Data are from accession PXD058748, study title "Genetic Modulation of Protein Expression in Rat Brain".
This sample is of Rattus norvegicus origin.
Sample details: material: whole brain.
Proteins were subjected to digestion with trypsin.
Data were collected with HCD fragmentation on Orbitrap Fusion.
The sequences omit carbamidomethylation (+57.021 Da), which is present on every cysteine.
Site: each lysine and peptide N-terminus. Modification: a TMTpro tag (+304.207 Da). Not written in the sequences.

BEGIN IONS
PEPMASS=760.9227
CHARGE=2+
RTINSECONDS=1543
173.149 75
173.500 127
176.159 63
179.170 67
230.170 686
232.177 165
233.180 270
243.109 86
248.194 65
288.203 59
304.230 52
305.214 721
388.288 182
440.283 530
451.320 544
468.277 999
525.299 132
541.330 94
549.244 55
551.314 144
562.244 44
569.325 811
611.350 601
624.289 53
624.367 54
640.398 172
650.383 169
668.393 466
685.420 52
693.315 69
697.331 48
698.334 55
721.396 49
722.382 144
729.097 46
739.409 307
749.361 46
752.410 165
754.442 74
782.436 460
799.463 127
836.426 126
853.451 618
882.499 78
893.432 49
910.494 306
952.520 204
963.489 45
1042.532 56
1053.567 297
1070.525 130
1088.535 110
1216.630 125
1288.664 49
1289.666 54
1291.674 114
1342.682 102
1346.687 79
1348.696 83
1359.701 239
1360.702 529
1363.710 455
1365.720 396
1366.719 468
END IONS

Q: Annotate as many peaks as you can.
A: 451.320 y1 | 611.350 y2 | 739.409 y3 | 853.451 y4 | 952.520 y5 | 1053.567 y6 | 468.277 b1 | 569.325 b2 | 668.393 b3 | 782.436 b4 | 910.494 b5 | 1070.525 b6 | 721.396 y3-H2O | 722.382 y3-NH3 | 836.426 y4-NH3 | 551.314 b2-H2O | 650.383 b3-H2O | 440.283 a1 | 541.330 a2 | 640.398 a3 | 754.442 a4 | 882.499 a5 | 1042.532 a6 | 752.410 parent-NH3(2+) | 243.109 NQ internal | 305.214 intact tag

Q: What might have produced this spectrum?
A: YTVNQCK (prob. 99%)

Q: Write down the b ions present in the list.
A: b1, b2, b3, b4, b5 and b6.